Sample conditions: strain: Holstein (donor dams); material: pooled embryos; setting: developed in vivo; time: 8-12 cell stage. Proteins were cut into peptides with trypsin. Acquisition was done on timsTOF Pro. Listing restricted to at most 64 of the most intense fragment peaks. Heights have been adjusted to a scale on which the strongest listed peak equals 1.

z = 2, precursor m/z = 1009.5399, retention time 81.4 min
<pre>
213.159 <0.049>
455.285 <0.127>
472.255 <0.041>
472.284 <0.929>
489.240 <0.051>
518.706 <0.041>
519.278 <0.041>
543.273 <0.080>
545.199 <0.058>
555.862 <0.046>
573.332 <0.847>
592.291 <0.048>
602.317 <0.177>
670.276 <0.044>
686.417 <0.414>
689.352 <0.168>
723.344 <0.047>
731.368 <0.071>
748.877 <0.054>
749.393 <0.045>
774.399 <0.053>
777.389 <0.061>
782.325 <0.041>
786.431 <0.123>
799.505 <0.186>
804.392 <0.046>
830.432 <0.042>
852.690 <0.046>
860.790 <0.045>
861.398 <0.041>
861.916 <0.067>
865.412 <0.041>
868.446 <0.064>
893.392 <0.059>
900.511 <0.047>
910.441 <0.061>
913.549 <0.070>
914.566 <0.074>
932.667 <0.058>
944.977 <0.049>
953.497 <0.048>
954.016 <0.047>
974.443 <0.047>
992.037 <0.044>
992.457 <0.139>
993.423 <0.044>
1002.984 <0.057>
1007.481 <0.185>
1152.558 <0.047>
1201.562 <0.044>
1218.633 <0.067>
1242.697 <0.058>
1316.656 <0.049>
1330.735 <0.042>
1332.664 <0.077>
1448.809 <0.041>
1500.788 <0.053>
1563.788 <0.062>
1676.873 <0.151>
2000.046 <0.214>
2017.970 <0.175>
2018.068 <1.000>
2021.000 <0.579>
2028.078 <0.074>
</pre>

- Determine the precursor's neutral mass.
  The neutral mass is 2017.065 Da, from (m/z − 1.00728) × 2.

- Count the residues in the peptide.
  It contains 18 residues.

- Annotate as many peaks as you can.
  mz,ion
472.284,y4
573.332,y5
686.417,y6
799.505,y7
913.549,y8
1242.697,y11
1563.788,y14
1676.873,y15
213.159,b2
455.285,b4
602.317,b5
689.352,b6
992.457,b9
1332.664,b12
830.432,y15-NH3^2+
974.443,b9-H2O
1201.562,b11-H2O
2018.068,parent

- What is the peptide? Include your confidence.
  LVELM[Oxidation]SSSELNILTPSLR, 0.99

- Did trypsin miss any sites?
  Count: 0.